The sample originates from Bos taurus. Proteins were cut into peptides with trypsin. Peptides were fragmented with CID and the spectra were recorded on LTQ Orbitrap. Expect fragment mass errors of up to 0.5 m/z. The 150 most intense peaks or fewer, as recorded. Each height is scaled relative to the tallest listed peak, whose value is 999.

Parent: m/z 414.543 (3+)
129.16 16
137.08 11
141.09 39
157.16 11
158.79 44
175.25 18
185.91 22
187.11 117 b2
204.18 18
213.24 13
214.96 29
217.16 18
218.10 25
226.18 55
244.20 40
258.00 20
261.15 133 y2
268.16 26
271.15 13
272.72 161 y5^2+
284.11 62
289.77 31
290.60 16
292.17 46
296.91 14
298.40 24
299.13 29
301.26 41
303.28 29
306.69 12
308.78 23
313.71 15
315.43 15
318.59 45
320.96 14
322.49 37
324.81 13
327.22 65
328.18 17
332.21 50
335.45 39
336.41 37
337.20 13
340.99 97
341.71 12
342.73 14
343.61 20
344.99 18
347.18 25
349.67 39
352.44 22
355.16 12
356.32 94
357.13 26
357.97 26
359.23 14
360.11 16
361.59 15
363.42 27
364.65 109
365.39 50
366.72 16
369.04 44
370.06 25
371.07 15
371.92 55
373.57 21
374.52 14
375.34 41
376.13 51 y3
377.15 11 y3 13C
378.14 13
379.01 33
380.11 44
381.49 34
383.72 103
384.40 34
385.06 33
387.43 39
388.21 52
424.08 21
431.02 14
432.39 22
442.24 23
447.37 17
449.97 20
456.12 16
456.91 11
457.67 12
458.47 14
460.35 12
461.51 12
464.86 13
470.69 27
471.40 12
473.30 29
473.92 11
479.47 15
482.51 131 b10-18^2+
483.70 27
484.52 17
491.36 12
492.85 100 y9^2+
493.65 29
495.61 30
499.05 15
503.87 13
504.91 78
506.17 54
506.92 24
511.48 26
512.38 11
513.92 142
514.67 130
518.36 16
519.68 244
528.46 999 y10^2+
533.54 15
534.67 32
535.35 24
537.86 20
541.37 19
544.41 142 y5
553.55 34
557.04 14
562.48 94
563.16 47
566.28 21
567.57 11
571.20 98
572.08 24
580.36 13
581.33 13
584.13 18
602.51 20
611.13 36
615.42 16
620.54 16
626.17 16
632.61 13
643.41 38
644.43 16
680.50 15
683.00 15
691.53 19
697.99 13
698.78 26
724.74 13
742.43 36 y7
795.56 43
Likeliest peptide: GEANKPTPADNK
Posterior probability: 99%
Mods: none
Molecular formula: C51H84N16O20
Intensity explained: 30%
Bond coverage: 6 of 11
Protein: Microtubule associated protein 6 (MAP6, E1B919)
Location: 502-513
Protein's organism: Bos taurus
Order not shown by the fragments: G1-E2, N4-K5, P6-T7, P8-A9, N11-K12